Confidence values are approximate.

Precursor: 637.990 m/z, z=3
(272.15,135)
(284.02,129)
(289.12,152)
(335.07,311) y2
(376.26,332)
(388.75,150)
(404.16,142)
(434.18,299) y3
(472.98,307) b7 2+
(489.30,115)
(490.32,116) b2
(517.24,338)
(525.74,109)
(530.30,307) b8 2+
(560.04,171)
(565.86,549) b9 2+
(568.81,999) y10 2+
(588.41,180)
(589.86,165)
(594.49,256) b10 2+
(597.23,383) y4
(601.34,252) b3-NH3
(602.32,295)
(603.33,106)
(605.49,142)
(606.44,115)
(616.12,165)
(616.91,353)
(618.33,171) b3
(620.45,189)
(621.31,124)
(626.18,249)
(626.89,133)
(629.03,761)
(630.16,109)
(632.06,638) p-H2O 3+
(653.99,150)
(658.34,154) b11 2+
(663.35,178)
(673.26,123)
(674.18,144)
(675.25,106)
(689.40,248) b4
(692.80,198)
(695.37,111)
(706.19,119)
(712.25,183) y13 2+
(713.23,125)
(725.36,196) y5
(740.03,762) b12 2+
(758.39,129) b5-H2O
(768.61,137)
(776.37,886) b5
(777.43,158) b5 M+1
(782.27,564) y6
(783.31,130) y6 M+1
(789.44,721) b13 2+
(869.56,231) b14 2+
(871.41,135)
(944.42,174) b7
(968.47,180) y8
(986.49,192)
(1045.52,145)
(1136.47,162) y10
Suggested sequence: [TMT6plex]-IFQASPADAGQYVC[Carbamidomethyl]R, 0.99
Calculated monoisotopic mass: 1910.9512 Da
Share of listed intensity explained: 58%
Bond coverage: 12 of 14
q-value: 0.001
From protein: Basement membrane-specific heparan sulfate proteoglycan core protein (HSPG2, P98160)
Position in protein: 2298-2312
Organism: Homo sapiens
Precursor neutral mass: 1910.948 Da
Specificity: one end was not made by the enzyme

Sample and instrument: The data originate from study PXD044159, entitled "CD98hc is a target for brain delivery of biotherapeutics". Sample species: Homo sapiens. Digestion of the proteins employed trypsin. Run on Orbitrap Fusion, fragmented with CID. The fragment scans are low resolution (about ±0.5 m/z).